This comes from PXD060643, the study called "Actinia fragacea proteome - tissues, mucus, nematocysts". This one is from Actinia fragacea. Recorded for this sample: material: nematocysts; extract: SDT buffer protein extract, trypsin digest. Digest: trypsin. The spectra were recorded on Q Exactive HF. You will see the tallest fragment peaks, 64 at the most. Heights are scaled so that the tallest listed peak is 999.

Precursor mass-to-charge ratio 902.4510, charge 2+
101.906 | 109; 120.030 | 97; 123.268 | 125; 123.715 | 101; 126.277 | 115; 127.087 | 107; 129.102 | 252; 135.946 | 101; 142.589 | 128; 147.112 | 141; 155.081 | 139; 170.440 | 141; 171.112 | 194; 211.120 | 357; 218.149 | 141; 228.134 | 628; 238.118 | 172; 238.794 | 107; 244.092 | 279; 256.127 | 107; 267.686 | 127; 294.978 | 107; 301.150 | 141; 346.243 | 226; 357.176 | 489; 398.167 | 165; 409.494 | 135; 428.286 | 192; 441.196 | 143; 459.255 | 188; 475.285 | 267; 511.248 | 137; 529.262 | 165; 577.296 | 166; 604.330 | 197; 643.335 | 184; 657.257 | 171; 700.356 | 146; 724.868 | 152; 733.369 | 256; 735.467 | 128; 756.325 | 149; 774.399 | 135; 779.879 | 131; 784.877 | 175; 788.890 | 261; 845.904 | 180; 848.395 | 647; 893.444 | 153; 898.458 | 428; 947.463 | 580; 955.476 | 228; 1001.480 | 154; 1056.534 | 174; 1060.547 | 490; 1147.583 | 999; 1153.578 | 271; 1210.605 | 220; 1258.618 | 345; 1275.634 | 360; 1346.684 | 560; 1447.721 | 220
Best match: LNETAQSLVDEEEKAK
ID confidence: 0.99
PTMs: none
Precursor error: -1.3 ppm
Share of listed intensity explained: 60%
Bonds covered: 15 of 15
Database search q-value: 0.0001
Stretches of unproven order: none
Peak identities: y10 (1147.583) | y7 (848.395) | b2 (228.134) | y8 (947.463) | y12 (1346.684) | y9 (1060.547) | b3 (357.176) | y11 (1275.634) | y11-NH3 (1258.618) | int NE (244.092) | y4 (475.285) | y14++ (788.890) | y6 (733.369) | y1-H2O (129.102) | y3 (346.243) | y13 (1447.721) | y5 (604.330) | y15++ (845.904) | b14-H2O++ (784.877) | b5 (529.262) | precursor-H2O++ (893.444) | b4-NH3 (441.196) | y1 (147.112) | y2 (218.149) | int TAQ (301.150) | b5-H2O (511.248) | y14-H2O++ (779.879)